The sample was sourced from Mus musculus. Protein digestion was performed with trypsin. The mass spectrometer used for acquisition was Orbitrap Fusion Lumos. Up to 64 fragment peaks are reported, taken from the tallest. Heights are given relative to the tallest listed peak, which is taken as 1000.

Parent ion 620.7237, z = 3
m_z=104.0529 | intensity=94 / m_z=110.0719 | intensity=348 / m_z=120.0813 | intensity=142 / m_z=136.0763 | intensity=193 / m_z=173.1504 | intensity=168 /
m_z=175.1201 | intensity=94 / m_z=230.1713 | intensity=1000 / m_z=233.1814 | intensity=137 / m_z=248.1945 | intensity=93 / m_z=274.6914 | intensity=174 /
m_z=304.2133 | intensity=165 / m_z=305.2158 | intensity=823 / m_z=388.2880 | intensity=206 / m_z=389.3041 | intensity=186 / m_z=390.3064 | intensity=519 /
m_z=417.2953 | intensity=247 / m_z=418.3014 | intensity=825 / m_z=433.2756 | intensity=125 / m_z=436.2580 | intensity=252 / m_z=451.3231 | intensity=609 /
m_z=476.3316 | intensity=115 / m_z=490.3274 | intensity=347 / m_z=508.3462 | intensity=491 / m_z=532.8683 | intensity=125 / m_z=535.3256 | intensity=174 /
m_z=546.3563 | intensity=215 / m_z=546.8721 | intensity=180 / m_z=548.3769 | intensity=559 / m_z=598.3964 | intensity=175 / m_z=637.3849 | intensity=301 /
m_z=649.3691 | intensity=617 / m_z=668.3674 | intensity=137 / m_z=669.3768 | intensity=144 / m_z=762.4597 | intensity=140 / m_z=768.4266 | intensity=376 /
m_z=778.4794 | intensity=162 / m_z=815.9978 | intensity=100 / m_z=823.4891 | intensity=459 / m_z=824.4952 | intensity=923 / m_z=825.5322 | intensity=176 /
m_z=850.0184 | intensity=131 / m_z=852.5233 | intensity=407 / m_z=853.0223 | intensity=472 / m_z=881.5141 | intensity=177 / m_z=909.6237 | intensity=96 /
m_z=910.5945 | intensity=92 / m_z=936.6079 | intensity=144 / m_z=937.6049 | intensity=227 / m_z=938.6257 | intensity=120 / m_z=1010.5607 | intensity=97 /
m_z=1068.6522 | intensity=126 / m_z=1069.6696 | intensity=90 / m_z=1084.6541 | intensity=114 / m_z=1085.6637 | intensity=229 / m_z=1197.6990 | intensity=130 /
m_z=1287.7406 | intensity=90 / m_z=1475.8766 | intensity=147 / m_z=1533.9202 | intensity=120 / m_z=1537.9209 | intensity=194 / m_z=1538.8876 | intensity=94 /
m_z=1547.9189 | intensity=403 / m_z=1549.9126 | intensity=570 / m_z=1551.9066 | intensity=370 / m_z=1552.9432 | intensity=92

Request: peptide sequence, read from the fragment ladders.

For precursor m/z 620.7237 and charge 3+: neutral mass 1859.149 Da.

y ions: C-terminus first, starting mass water plus a proton (19.018):
y1 451.3231: +432.3053 = K(+304.21)
y2 508.3462: +57.0231 = G
y3 637.3849: +129.0387 = E
y4 768.4266: +131.0417 = M
y5 881.5141: +113.0875 = L/I
y6 1010.5607: +129.0466 = E
Last y ion to whole peptide (MH+): 849.60 = a gap that could be K(+304.21) + L/I, after taking off the terminal +304.21

What the steps support is <gap 849.60>ELMEGK(+304.21); they leave the rest open. Read L as L or I.

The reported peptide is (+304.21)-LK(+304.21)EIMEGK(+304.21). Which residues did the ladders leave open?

849.60 = (+304.21)-LK(+304.21) (calculated 849.593)
Whole peptide: calculated 1859.137 Da, measured 1859.149.

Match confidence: secure, 99%
Fragment assignments:
y1 +K(+304.21)	451.3231
y2 +G	508.3462
y3 +E	637.3849
y4 +M	768.4266
y5 +I	881.5141
y6 +E	1010.5607
b1 +(+304.21)-L	418.3014
b3++ +K(+304.21)E	490.3274
b4++ +I	546.8721
b2-NH3++	417.2953
a1	390.3064
Imm-M	104.0529
whole tag	305.2158